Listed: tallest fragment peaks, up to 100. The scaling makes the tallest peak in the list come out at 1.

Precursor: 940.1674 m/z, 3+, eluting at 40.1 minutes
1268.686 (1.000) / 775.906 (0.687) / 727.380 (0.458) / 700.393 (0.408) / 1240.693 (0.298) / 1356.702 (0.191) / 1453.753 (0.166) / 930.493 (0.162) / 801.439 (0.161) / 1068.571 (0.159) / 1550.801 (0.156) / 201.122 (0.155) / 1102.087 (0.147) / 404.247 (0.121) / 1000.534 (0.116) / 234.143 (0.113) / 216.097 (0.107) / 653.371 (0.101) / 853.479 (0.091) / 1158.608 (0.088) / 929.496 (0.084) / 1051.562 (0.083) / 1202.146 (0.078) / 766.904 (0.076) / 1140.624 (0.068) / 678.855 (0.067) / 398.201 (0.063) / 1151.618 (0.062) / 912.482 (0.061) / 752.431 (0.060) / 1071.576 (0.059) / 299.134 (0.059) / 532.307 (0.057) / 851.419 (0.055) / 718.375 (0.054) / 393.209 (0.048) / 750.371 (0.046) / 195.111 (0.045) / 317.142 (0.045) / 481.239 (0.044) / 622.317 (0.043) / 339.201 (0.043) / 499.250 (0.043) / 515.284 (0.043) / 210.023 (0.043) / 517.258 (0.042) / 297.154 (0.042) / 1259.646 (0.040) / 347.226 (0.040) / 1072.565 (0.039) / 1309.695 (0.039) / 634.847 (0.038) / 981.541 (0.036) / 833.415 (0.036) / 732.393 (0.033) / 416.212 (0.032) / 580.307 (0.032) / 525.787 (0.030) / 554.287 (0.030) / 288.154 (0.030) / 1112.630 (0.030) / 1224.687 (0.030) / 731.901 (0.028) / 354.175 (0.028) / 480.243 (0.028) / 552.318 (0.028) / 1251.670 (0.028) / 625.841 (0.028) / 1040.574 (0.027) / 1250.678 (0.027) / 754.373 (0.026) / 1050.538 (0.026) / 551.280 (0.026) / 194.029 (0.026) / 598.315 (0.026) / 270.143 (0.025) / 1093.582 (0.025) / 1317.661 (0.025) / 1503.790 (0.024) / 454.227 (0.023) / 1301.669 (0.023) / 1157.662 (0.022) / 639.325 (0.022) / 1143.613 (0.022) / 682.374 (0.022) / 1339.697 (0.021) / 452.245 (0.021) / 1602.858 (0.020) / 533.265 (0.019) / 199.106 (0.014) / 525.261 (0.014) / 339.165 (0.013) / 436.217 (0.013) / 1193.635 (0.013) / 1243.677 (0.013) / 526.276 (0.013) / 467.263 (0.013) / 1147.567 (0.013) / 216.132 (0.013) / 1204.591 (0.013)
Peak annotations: 234.14 is y2, 347.23 is y3, 404.25 is y4, 532.31 is y5, 700.39 is y7, 801.44 is y8, 929.50 is y9, 1000.53 is y10, 1071.58 is y11, 1158.61 is y12, 1259.65 is y13, 1356.70 is y14, 678.86 is y14++, 1453.75 is y15, 727.38 is y15++, 1550.80 is y16, 775.91 is y16++, 1051.56 is y21++, 1102.09 is y22++, 1151.62 is y23++, 1202.15 is y24++, 1309.70 is y26++, 201.12 is b2, 288.15 is b3, 416.21 is b4, 517.26 is b5, 930.49 is b9, 1140.62 is b11, 1268.69 is b12, 634.85 is b12++, 731.90 is b14++, 216.13 is y2-H2O, 515.28 is y5-NH3, 718.38 is y15-H2O++, 766.90 is y16-H2O++, 1093.58 is y22-NH3++, 1193.64 is y24-NH3++, 270.14 is b3-H2O, 398.20 is b4-H2O, 499.25 is b5-H2O, 598.32 is b6-H2O, 912.48 is b9-H2O, 1250.68 is b12-H2O, 1251.67 is b12-NH3, 625.84 is b12-H2O++, 1112.63 is a11, 1240.69 is a12, 195.11 is internal-PP, 199.11 is internal-PT, 216.10 is internal-SQ, 297.15 is internal-PAQ, 299.13 is internal-SQT-H2O, 317.14 is internal-SQT, 339.20 is internal-PLQ, 354.18 is internal-PAQG, 393.21 is internal-PPPT, 454.23 is internal-PPTSA, 480.24 is internal-PPPTS, 525.26 is internal-PPTSAA, 551.28 is internal-PPPTSA, 554.29 is internal-PAQGLS
Call: SISQTVTGRPLQPPPTSAAQTPAQGLSK
Match confidence: 99%
Modifications: none | Monoisotopic mass: 2817.4985 Da | Error: -6.4 ppm | Bonds covered: 22 of 27 | Observed mass: 2817.480 Da | Order not fixed by the main ion series: S1-I2, G8-R9, P10-L11, P22-A23, S27-K28

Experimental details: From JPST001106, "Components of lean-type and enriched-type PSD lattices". The sample: organism: Rattus norvegicus. Digestion was done with trypsin. Spectra were recorded on Q Exactive using HCD fragmentation.